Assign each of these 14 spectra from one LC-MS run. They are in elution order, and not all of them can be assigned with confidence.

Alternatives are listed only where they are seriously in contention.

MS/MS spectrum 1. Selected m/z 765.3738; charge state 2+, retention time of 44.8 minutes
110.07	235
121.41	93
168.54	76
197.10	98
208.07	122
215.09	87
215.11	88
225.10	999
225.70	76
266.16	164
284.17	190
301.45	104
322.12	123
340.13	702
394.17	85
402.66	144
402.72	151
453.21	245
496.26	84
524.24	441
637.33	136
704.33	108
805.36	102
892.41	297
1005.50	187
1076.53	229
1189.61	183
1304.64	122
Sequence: SHDLAISTYQEHK at M+1
P(correct): 0.99
Next best: nothing close
Explained intensity: 79%; Bond coverage: 7 of 12; Order not fixed by the main ion series: S1-H2, S7-T8, Y9-E11, H12-K13
Peak annotations: 110.07 = immonium H, 197.10 = a2, 225.10 = b2, 266.16 = y2-H2O, 284.17 = y2, 322.12 = b3-H2O, 340.13 = b3, 453.21 = b4, 524.24 = b5, 637.33 = b6, 704.33 = y5, 892.41 = y7, 1005.50 = y8, 1076.53 = y9, 1189.61 = y10, 1304.64 = y11

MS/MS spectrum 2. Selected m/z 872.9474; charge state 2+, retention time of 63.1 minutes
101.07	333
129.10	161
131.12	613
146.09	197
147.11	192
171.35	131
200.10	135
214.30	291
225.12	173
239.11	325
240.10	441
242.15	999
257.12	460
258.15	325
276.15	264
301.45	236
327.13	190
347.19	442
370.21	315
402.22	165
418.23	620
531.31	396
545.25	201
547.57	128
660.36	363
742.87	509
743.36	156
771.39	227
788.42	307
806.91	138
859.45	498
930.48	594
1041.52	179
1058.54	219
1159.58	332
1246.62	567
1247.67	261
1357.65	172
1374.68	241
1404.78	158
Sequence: LQQQSTQAAQELAAEK at M+1
P(correct): 0.99
Next best: nothing close
Explained intensity: 74%; Bond coverage: 14 of 15; Order not fixed by the main ion series: L1-Q2
Peak annotations: 101.07 = immonium Q, 129.10 = y1-H2O, 147.11 = y1, 200.10 = internal-QA, 225.12 = b2-NH3, 242.15 = b2, 257.12 = internal-QQ, 258.15 = y2-H2O, 276.15 = y2, 347.19 = y3, 370.21 = b3, 418.23 = y4, 531.31 = y5, 660.36 = y6, 742.87 = y14-H2O²⁺, 743.36 = y14-NH3²⁺, 771.39 = y7-NH3, 788.42 = y7, 806.91 = y15-H2O²⁺, 859.45 = y8, 930.48 = y9, 1041.52 = y10-NH3, 1058.54 = y10, 1159.58 = y11, 1246.62 = y12, 1357.65 = y13-NH3, 1374.68 = y13

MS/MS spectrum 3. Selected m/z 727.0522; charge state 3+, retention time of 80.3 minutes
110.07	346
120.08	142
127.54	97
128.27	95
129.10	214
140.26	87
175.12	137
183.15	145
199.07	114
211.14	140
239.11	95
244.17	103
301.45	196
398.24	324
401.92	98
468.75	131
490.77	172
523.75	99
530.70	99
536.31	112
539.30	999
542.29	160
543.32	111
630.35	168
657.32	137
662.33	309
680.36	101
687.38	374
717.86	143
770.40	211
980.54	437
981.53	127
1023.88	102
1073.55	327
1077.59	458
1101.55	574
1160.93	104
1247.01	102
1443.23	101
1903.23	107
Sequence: RLSSVSGPTSEPPLLDGSPGPK at M+1
P(correct): 0.90
Next best: nothing close
Explained intensity: 58%; Bond coverage: 9 of 21; Order not fixed by the main ion series: R1-V5, P8-E11, P13-L14, G17-S18, P19-K22
Peak annotations: 129.10 = y1-H2O, 183.15 = internal-PL-CO, 211.14 = internal-PL, 398.24 = y4, 490.77 = y10²⁺, 536.31 = internal-PPLLD, 539.30 = y11²⁺, 542.29 = y6, 543.32 = b5, 630.35 = b6, 657.32 = y7, 687.38 = b7, 770.40 = y8, 980.54 = y10, 1077.59 = y11, 1101.55 = b11

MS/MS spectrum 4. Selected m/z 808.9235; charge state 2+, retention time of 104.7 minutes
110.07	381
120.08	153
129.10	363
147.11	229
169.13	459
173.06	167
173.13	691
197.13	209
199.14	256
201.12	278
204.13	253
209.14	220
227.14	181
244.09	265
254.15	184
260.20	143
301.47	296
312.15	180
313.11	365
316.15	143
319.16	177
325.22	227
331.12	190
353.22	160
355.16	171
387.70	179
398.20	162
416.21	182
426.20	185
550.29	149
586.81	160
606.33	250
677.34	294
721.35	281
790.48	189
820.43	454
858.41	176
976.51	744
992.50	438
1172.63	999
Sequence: SLDGAPVGVVDQSLMK at M+1
P(correct): 0.99
Next best: nothing close
Explained intensity: 68%; Bond coverage: 8 of 15; Order not fixed by the main ion series: S1-L2, G4-A5, P6-V7, G8-V9, Q12-M15
Peak annotations: 129.10 = y1-H2O, 147.11 = y1, 169.13 = internal-PV-CO, 173.06 = internal-DG, 173.13 = a2, 197.13 = internal-PV, 199.14 = internal-VV, 201.12 = b2, 244.09 = internal-DQ, 254.15 = internal-PVG, 313.11 = internal-DQS-H2O, 316.15 = b3, 331.12 = internal-DQS, 353.22 = internal-PVGV, 355.16 = b4-H2O, 426.20 = b5-H2O, 586.81 = y11²⁺, 606.33 = y5, 721.35 = y6, 820.43 = y7, 976.51 = y9, 992.50 = b11-H2O, 1172.63 = y11

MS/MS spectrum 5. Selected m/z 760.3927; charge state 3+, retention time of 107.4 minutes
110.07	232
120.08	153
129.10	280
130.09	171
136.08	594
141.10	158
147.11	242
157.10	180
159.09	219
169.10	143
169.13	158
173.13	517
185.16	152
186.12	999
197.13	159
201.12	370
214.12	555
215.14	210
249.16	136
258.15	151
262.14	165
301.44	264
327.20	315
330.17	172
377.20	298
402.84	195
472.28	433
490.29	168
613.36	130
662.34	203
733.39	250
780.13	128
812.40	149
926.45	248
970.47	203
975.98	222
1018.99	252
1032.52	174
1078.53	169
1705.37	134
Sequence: NVLVTLYERDENNNLLTEK at M+2
P(correct): 0.90
Next best: nothing close
Explained intensity: 61%; Bond coverage: 6 of 18; Order not fixed by the main ion series: N1-V2, T5-L15, T17-E18
Peak annotations: 129.10 = y1-H2O, 130.09 = y1-NH3, 136.08 = immonium Y, 147.11 = y1, 173.13 = internal-VT-CO, 186.12 = a2, 197.13 = internal-TL-H2O, 201.12 = internal-VT, 214.12 = b2, 215.14 = internal-TL, 258.15 = y2-H2O, 327.20 = b3, 377.20 = y3, 472.28 = y4-H2O, 490.29 = y4, 926.45 = y15²⁺, 975.98 = y16²⁺, 1032.52 = y17²⁺

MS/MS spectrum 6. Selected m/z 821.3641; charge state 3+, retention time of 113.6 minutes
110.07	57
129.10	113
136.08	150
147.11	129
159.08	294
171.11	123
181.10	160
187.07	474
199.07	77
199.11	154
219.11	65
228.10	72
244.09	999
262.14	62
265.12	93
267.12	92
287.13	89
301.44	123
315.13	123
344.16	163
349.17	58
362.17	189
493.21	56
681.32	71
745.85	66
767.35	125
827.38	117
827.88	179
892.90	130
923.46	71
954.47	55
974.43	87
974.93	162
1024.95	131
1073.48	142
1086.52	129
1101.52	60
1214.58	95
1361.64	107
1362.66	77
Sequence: DAGAPTYMYEFQYRPSFSSDK at M+2
P(correct): 0.99
Next best: nothing close
Explained intensity: 88%; Bond coverage: 16 of 20; Order not fixed by the main ion series: D1-A2, P15-S18
Peak annotations: 129.10 = y1-H2O, 136.08 = immonium Y, 147.11 = y1, 159.08 = a2, 171.11 = internal-PT-CO, 181.10 = internal-PT-H2O, 187.07 = b2, 199.11 = internal-PT, 244.09 = b3, 262.14 = y2, 265.12 = internal-TY, 287.13 = a4, 315.13 = b4, 344.16 = internal-PTY-H2O, 349.17 = y3, 362.17 = internal-PTY, 493.21 = internal-PTYM, 681.32 = y11²⁺, 745.85 = y12²⁺, 767.35 = y7, 827.38 = y13²⁺, 827.88 = y13²⁺ isotope, 892.90 = y14²⁺, 923.46 = y8, 974.43 = y15²⁺, 974.93 = y15²⁺ isotope, 1024.95 = y16²⁺, 1073.48 = y17²⁺, 1086.52 = y9, 1214.58 = y10, 1361.64 = y11

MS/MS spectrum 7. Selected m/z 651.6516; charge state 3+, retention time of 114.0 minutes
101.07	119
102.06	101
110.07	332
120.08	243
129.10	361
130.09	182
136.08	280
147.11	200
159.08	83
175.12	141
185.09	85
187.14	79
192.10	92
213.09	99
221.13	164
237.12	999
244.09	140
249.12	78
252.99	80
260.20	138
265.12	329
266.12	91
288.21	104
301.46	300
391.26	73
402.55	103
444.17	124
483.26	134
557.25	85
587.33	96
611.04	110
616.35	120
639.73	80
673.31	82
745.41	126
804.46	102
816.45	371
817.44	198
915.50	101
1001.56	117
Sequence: TYYTFDSGTVAENEILK at M+2
P(correct): 0.90
Next best: nothing close
Explained intensity: 58%; Bond coverage: 6 of 16; Order not fixed by the main ion series: T1-Y2, Y3-V10, E12-E14
Peak annotations: 102.06 = immonium E, 120.08 = immonium F, 129.10 = y1-H2O, 130.09 = y1-NH3, 136.08 = immonium Y, 147.11 = y1, 159.08 = internal-GT, 187.14 = y3²⁺, 221.13 = internal-TF-CO, 237.12 = a2, 244.09 = internal-EN, 249.12 = internal-TF, 260.20 = y2, 265.12 = b2, 444.17 = internal-AENE, 745.41 = y6, 816.45 = y7

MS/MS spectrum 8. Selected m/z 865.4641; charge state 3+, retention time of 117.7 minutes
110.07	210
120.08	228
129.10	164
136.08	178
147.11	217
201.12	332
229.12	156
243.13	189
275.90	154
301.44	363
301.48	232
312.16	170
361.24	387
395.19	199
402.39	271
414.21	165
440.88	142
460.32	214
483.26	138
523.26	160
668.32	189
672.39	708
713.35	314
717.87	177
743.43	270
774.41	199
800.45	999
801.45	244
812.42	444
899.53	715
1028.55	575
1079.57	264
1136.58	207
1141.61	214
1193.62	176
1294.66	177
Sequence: VEGDGVRVPGLGGTGTLEVGAPDVTLK at M+1
P(correct): 0.99
Next best: nothing close
Explained intensity: 68%; Bond coverage: 15 of 26; Order not fixed by the main ion series: V1-E2, G3-R7, P9-L11, G15-L17, P22-D23, T25-L26
Peak annotations: 129.10 = y1-H2O, 147.11 = y1, 201.12 = a2, 229.12 = b2, 243.13 = internal-LE, 361.24 = y3, 460.32 = y4, 672.39 = y6, 713.35 = b7, 717.87 = b16-H2O²⁺, 743.43 = y7, 774.41 = b17-H2O²⁺, 800.45 = y8, 812.42 = b8, 899.53 = y9, 1028.55 = y10, 1079.57 = b11, 1136.58 = b12, 1193.62 = b13, 1294.66 = b14

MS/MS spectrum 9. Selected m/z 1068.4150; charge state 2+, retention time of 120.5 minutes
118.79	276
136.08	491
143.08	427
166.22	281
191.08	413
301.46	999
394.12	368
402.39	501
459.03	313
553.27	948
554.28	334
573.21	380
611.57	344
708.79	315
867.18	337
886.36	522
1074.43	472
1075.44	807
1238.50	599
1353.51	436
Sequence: SMGYDDLDYGMMSDYGTGR at M+2
P(correct): 0.60
Next best: nothing close
Peak annotations: 136.08 = immonium Y, 191.08 = a2, 394.12 = internal-YDD, 553.27 = y5, 886.36 = y8, 1074.43 = y10, 1075.44 = y10 isotope

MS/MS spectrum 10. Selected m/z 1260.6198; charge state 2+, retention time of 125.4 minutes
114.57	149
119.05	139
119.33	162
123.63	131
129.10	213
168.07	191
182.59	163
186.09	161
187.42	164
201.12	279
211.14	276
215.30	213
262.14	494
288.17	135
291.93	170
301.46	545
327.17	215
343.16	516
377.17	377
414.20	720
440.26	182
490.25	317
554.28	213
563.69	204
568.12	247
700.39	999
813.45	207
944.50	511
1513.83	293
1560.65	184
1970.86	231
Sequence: DINAYNGEEPKETLPFPIIDDK at M+2
P(correct): 0.65
Next best: DINAYN[Deamidated]GEEPKETLPFPIIDDK at M+1 0.25
Either deamidation, or the instrument picked a heavier isotope.
Peak annotations, assuming the first: 129.10 = y1-H2O, 186.09 = internal-NA, 201.12 = a2, 211.14 = internal-LP, 262.14 = y2, 343.16 = b3, 377.17 = y3, 414.20 = b4, 490.25 = y4, 554.28 = internal-PIIDD, 700.39 = y6, 944.50 = y8

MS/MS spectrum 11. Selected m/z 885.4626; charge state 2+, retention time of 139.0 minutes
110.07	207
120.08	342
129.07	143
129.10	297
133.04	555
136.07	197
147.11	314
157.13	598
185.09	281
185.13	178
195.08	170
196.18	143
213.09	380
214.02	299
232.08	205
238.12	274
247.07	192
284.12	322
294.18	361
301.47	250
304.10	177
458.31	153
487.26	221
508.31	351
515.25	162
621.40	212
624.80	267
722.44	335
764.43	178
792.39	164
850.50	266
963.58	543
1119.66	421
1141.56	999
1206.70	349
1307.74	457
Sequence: ETAC[Carbamidomethyl]TSGVLQTLTLFK at M+1
P(correct): 0.99
Next best: nothing close
Explained intensity: 52%; Bond coverage: 10 of 15; Order not fixed by the main ion series: E1-C4, G7-V8, T13-L14
Peak annotations: 120.08 = immonium F, 129.10 = y1-H2O, 133.04 = immonium C(cam), 147.11 = y1, 213.09 = b2-H2O, 232.08 = internal-AC[Carbamidomethyl], 284.12 = b3-H2O, 294.18 = y2, 508.31 = y4, 621.40 = y5, 722.44 = y6, 850.50 = y7, 963.58 = y8, 1119.66 = y10, 1206.70 = y11, 1307.74 = y12

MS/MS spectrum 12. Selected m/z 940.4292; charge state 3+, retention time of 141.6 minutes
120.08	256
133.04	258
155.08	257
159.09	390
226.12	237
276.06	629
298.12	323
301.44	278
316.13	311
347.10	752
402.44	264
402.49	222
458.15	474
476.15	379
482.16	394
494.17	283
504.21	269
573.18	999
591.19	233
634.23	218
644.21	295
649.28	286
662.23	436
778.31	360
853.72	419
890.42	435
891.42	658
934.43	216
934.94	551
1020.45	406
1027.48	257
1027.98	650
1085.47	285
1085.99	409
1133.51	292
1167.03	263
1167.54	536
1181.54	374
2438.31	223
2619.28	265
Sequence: GREADMPDEVNIDELLELESEEER at M+2
P(correct): 0.55
Next best: nothing close
Peak annotations: 649.28 = y5, 778.31 = y6, 890.42 = b16-H2O²⁺, 891.42 = y7, 1020.45 = y8, 1133.51 = y9

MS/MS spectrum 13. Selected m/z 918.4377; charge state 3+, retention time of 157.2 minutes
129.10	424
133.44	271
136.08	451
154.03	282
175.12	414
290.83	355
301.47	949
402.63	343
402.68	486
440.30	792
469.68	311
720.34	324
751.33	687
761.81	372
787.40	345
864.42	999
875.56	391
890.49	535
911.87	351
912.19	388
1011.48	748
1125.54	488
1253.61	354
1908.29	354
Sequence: LRGLPWSC[Carbamidomethyl]SVEDVQNFLSDC[Carbamidomethyl]TIR at M+1
P(correct): 0.60
Next best: LRGLPWSC[Carbamidomethyl]SVEDVQ[Deamidated]NFLSDC[Carbamidomethyl]TIR 0.25
Either deamidation, or the instrument picked a heavier isotope.
Peak annotations, assuming the first: 175.12 = y1, 440.30 = b4, 751.33 = y6, 864.42 = y7, 1011.48 = y8, 1125.54 = y9, 1253.61 = y10

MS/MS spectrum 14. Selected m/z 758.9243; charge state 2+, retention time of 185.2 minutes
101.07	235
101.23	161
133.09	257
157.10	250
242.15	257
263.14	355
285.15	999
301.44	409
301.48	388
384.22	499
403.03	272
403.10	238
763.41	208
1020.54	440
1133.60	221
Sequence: [Carbamyl]-IQVLGSLVSLEMGK
P(correct): 0.40
Next best: nothing close
Peak annotations: 101.07 = immonium Q, 157.10 = b1, 285.15 = b2, 384.22 = b3, 763.41 = y7, 1020.54 = y10

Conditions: The sample material stems from Sus scrofa domesticus. The peptides come from proteins digested with trypsin. Spectra were acquired by HCD fragmentation; the instrument was Q Exactive HF.